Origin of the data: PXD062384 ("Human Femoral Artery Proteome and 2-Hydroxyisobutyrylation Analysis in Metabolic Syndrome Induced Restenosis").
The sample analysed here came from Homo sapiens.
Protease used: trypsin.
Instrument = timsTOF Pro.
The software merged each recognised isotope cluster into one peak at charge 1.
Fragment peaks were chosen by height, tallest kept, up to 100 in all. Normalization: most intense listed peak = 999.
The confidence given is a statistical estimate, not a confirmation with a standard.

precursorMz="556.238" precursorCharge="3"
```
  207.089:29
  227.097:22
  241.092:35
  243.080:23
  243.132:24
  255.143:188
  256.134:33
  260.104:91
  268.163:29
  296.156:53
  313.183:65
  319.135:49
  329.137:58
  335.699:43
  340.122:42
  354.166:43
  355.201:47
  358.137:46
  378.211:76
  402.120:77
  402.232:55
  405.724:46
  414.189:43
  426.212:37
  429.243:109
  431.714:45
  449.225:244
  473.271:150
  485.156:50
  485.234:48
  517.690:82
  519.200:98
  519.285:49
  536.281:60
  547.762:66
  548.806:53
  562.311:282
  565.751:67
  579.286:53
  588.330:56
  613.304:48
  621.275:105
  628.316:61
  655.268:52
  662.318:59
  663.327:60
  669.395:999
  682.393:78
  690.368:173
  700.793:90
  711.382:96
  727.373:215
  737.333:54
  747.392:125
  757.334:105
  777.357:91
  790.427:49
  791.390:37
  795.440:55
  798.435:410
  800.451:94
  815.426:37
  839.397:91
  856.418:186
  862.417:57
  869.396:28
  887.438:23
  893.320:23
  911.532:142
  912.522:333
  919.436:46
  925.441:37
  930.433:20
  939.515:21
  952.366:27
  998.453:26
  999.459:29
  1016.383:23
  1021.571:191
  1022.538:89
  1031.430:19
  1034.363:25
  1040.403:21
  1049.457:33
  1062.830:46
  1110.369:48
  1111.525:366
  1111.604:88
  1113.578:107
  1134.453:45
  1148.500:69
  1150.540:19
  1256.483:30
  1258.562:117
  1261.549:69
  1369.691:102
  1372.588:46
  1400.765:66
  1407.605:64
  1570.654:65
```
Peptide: MQMQGGDGDGGALGHHV [near certain, 99%]
Elemental formula: C66H103N23O24S2 | Theoretical neutral mass: 1665.6988 Da | Matched intensity: 20% | Bonds covered: 10 of 16 | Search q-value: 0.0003 | From protein: Septin-2 (SEPTIN2, Q15019) | Protein positions: 345-361 | Species: Homo sapiens | Precursor neutral mass: 1665.692 Da | Stretches of unproven order: M1-Q2, M3-Q4, G5-D7, G14-H15, H16-V17
Assigned peaks: 243.080: b2-NH3 | 255.143: y2 | 260.104: b2 | 431.714: y9++ | 449.225: y4 | 519.200: b4 | 562.311: y5 | 565.751: y13-H2O++ | 690.368: y7 | 747.392: y8 | 862.417: y9 | 919.436: y10 | 1034.363: b11 | 1148.500: y13 | 1258.562: y14-H2O | 1407.605: y15